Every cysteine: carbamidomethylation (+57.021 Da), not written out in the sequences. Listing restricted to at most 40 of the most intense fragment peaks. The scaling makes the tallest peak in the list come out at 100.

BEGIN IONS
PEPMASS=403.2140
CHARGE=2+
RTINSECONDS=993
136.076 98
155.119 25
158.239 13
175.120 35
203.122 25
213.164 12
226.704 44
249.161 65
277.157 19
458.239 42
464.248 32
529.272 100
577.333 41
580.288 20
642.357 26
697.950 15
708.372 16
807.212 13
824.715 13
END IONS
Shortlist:
#1 YLAGPER (98%)
Matched intensity: 59%
Cleavages seen: 4 of 6
Neutral mass: 804.413 Da
Order not fixed by the main ion series: G4-E6
Marked peaks: 136.08 (immonium Y), 175.12 (y1), 249.16 (a2), 277.16 (b2), 458.24 (y4), 529.27 (y5), 642.36 (y6)

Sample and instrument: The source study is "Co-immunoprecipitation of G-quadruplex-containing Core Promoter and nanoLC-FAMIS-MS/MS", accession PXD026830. The sample material stems from Homo sapiens. Conditions of this sample: strain: HEK293T; material: nuclear extract; extract: pull-down with biotinylated G4-containing core promoter DNA; treatment: vehicle (DMSO). Proteolysis: trypsin. Data were collected with HCD fragmentation on Orbitrap Exploris 480.